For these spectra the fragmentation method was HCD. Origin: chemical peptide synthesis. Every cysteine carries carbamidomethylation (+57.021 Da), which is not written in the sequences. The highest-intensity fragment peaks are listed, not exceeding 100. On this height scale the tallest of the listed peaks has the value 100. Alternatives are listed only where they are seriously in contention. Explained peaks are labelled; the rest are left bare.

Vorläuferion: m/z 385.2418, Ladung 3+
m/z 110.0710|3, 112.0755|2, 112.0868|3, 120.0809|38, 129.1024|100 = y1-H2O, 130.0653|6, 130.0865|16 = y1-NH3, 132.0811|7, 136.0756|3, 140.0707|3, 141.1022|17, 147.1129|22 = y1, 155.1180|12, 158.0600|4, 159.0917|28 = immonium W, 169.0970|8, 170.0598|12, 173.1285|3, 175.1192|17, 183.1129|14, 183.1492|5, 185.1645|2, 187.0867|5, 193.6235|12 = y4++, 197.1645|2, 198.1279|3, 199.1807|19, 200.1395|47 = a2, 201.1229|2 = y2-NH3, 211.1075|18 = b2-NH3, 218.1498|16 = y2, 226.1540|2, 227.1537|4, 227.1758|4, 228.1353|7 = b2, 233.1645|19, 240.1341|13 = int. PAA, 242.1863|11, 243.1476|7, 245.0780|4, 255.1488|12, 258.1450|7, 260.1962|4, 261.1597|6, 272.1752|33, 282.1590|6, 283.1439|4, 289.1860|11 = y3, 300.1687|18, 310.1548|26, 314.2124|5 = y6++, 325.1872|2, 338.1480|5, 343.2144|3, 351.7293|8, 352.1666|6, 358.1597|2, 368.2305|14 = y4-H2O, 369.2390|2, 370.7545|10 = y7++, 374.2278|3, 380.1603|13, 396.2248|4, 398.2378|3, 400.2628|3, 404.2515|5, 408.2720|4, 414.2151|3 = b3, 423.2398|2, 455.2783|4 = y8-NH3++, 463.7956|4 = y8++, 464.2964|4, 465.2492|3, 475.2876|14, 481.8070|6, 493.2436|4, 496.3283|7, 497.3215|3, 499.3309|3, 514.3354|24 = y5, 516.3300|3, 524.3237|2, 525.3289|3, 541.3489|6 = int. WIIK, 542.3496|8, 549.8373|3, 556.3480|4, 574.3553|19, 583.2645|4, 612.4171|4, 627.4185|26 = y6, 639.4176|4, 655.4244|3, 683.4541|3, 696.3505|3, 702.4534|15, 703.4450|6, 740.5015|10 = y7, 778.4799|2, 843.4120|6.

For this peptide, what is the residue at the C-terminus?
Lysine (K).

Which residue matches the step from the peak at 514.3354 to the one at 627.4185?
Here the gap is 113.0831, a match for leucine or isoleucine (L/I) with its residue mass of 113.0841.

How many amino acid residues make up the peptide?
A total of 10 residues.

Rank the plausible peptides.
NIWIIKPAAK
P(correct): 0.99